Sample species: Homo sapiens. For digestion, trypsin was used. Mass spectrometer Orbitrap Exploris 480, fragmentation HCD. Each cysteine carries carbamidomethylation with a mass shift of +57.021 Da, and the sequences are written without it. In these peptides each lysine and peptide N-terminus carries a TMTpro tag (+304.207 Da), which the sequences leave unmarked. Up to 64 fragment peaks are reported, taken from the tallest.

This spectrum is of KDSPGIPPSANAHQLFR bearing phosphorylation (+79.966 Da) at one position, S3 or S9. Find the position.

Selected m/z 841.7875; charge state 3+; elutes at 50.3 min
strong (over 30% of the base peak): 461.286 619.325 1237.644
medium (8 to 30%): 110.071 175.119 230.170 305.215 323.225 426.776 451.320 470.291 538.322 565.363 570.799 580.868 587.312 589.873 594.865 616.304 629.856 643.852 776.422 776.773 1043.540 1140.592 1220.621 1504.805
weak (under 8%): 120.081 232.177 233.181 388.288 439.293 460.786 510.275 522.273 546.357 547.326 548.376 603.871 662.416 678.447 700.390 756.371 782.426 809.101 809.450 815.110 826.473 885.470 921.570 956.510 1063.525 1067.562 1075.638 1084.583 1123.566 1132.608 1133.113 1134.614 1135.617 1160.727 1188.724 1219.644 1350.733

The site is S3, that is, KDS[Phospho]PGIPPSANAHQLFR. Evidence: y11^2 at 619.325, y10 at 1140.592 and y11 at 1237.644. Fits S3. Does not fit S9.

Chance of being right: 99%
Assignments:
- 1237.644: y11
- 461.286: b3-H3PO4^2
- 619.325: y11^2
- 1140.592: y10
- 1504.805: y14
- 538.322: b5-H3PO4^2
- 426.776: b2^2
- 594.865: b6-H3PO4^2
- 110.071: immonium H
- 587.312: b5^2
- 1220.621: y11-NH3
- 570.799: y10^2
- 175.119: y1
- 643.852: b6^2
- 305.215: whole tag
- 1043.540: y9
- 921.570: b3-H3PO4
- 700.390: y5
- 120.081: immonium F
- 1188.724: b6-H3PO4
- 510.275: b3^2
- 1219.644: y11-H2O
- 956.510: y8
- 1075.638: b5-H3PO4
- 1123.566: y10-NH3
- 885.470: y7
- 522.273: y9^2
- 1350.733: y12